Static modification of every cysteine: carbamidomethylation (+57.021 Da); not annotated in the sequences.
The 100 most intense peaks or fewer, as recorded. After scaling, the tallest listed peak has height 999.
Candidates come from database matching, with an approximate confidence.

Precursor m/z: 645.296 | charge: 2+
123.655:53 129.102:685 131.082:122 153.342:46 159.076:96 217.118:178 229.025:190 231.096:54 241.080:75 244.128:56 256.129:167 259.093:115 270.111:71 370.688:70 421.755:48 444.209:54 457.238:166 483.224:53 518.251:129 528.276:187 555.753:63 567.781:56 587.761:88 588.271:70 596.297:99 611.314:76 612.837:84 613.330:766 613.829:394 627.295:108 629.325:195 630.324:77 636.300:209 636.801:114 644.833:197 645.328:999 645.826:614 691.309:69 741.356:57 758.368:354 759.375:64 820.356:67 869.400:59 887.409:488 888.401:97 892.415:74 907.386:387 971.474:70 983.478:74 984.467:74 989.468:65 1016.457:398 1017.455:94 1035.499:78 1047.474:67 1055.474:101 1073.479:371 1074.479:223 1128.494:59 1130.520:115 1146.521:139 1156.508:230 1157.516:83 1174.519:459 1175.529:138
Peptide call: KAEGAATEEEGTP (99%)
PTMs: none
Molecular formula: C52H84N14O24
Calculated mass: 1288.5783 Da
Matched intensity: 47%
Backbone bonds with an ion: 8 of 12
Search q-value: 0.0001
Measured neutral mass: 1288.577 Da
Residues whose order the peaks leave open: K1-A5
Fragment matches:
* 217.118 = y2
* 457.238 = b5
* 528.276 = b6
* 629.325 = b7
* 758.368 = b8
* 887.409 = b9
* 444.209 = b9 2+
* 1016.457 = b10
* 1073.479 = b11
* 1174.519 = b12
* 587.761 = b12 2+
* 256.129 = y3-H2O
* 611.314 = b7-H2O
* 370.688 = b8-H2O 2+
* 869.400 = b9-H2O
* 1055.474 = b11-H2O
* 1156.508 = b12-H2O
* 1146.521 = a12
* 636.300 = precursor-H2O 2+
* 131.082 = internal-GT-CO
* 159.076 = internal-GT
* 231.096 = internal-TE
* 241.080 = internal-EE-H2O
* 244.128 = internal-AAT
* 259.093 = internal-EE
* 630.324 = b7 isotope
* 636.801 = precursor-H2O 2+ isotope
* 759.375 = b8 isotope
* 1017.455 = b10 isotope
* 1074.479 = b11 isotope
* 1157.516 = b12-H2O isotope
* 1175.529 = b12 isotope

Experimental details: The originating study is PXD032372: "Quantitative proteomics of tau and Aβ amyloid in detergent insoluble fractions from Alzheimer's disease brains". Species: Homo sapiens. Experimental condition: material: frontal cortex; clinical group: Alzheimer's disease. Protease: Lys-N. The peptide ions were fragmented by HCD; the mass spectrometer was Orbitrap Eclipse.